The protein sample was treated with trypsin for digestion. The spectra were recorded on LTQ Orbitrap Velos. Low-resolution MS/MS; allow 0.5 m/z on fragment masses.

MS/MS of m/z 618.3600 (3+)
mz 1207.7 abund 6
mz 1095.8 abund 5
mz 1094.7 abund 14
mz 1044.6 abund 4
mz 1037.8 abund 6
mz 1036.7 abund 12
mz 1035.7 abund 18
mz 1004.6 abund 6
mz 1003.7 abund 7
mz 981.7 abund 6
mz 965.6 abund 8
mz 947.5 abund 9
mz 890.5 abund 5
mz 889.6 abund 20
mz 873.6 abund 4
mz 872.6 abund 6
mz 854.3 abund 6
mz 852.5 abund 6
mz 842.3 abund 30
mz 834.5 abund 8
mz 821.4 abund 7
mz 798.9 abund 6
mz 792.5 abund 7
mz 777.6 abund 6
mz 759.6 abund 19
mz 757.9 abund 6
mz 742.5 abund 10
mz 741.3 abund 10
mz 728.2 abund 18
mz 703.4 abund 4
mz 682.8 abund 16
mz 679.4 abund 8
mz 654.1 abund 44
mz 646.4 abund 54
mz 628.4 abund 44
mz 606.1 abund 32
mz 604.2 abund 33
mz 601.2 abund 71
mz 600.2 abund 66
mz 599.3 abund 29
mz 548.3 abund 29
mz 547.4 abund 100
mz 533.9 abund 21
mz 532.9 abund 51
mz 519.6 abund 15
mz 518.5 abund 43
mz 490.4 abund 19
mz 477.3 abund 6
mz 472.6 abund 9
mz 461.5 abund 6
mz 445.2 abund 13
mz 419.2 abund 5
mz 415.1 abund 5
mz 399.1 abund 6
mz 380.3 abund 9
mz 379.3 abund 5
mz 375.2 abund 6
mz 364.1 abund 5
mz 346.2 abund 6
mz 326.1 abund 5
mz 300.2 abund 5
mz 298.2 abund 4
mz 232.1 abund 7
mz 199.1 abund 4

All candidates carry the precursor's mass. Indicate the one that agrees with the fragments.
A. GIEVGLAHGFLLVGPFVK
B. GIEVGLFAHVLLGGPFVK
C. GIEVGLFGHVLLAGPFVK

Answer A: GIEVGLAHGFLLVGPFVK. Matches among the b and y ions: 19 for A, 12 for B and 11 for C.

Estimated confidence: 99%
Fragment annotation: 547.4 [y5]; 646.4 [y6]; 654.1 [b13^2]; 628.4 [y6-H2O]; 604.2 [b12^2]; 842.3 [y16^2]; 548.3 [y5 isotope]; 889.6 [y17-H2O^2]; 490.4 [y4]; 759.6 [y7]; 728.2 [y14^2]; 682.8 [b14^2]; 1094.7 [b11]; 380.3 [y7^2 or b8-H2O^2]; 834.5 [b9]; 854.3 [b17^2]; 1207.7 [b12]; 872.6 [y8]; 981.7 [b10]; 300.2 [b3]; 1095.8 [b11 isotope]